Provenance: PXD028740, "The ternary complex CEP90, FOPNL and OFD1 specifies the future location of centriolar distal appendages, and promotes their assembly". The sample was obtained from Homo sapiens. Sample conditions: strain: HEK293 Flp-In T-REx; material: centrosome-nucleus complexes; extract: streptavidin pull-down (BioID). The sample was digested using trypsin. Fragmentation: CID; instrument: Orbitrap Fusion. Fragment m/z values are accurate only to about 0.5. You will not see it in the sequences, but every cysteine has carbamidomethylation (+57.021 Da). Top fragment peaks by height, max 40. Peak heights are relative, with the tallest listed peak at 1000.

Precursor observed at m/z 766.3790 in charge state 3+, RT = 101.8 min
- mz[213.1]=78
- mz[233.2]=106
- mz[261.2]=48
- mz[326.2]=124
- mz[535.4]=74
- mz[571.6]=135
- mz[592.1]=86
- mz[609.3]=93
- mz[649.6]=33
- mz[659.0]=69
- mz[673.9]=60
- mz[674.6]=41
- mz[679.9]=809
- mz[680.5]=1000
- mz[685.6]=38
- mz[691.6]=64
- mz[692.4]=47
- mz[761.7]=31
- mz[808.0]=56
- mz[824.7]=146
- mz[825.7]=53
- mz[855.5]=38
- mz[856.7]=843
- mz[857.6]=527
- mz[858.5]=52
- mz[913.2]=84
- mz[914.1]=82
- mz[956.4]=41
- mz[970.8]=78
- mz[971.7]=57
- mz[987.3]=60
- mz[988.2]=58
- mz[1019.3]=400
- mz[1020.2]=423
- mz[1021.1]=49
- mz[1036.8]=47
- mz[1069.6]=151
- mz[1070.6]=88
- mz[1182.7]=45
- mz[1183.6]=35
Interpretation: FLPDLPGM(ox)IDLPGSHDNSSLR
Estimated probability: 90%
PTMs: oxidation on M8
Error: -0.3 ppm
Bonds covered: 8 of 20
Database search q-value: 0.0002
Protein match: Mediator of RNA polymerase II transcription subunit 19 (MED19, A0JLT2)
Position in protein: 108-128
Neutral mass: 2296.115 Da
Termini: one end was not made by the enzyme
Order not shown by the fragments: F1-L2, G7-I9, P12-R21
Fragment ions: a2 (233.2) | b2 (261.2) | y10 2+ (535.4) | y16 3+ (571.6) | y11 2+ (592.1) | y17 3+ (609.3) | y12 2+ (649.6) | y19 3+ (679.9) | y15 2+ (808.0) | y16 2+ (856.7) | y17 2+ (913.2) | y18 2+ (970.8) | y19 2+ (1019.3) | y10 (1069.6) | y10 isotope (1070.6) | y11 (1182.7) | y11 isotope (1183.6)